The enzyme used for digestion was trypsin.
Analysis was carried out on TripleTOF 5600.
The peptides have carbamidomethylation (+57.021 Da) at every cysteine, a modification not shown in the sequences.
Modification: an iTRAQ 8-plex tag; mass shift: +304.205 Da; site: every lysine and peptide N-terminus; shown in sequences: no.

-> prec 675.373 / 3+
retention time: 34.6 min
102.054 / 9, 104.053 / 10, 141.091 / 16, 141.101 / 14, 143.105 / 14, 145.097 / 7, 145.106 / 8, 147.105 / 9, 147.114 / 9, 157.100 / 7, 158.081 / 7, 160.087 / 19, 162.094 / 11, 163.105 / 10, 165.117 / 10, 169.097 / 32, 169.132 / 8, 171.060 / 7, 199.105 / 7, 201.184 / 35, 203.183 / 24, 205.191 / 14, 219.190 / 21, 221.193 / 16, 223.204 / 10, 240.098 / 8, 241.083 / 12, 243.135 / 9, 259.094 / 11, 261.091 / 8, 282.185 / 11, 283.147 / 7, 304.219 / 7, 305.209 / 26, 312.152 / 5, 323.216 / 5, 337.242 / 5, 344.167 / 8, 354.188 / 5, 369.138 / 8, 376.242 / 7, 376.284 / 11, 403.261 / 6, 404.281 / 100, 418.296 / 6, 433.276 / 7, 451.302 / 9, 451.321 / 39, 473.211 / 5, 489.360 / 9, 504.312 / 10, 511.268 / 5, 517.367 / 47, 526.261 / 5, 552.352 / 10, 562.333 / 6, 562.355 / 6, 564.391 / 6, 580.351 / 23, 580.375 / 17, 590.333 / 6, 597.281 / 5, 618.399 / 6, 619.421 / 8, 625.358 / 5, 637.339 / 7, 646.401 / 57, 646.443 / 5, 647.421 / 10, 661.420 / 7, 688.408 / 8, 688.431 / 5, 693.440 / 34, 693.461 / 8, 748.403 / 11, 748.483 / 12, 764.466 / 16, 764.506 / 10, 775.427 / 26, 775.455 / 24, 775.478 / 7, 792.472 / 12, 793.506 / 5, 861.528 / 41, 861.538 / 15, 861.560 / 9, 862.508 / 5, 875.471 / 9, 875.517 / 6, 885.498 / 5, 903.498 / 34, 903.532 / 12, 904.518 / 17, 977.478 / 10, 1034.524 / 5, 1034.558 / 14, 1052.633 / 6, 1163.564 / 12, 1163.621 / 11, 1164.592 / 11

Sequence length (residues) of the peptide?
Peptide length = 12 residues.

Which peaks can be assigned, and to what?
451.321 [y1] | 580.351 [y2] | 693.440 [y3] | 861.538 [y5] | 404.281 [b1] | 517.367 [b2] | 646.401 [b3] | 775.455 [b4] | 903.498 [b5] | 1034.558 [b6] | 562.355 [y2-H2O] | 885.498 [b5-H2O] | 376.284 [a1] | 875.517 [a5] | 102.054 [imm. E] | 104.053 [imm. M]

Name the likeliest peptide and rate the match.
VIEEQMEPALEK (prob. 99%)

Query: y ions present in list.
y1, y2, y3 and y5.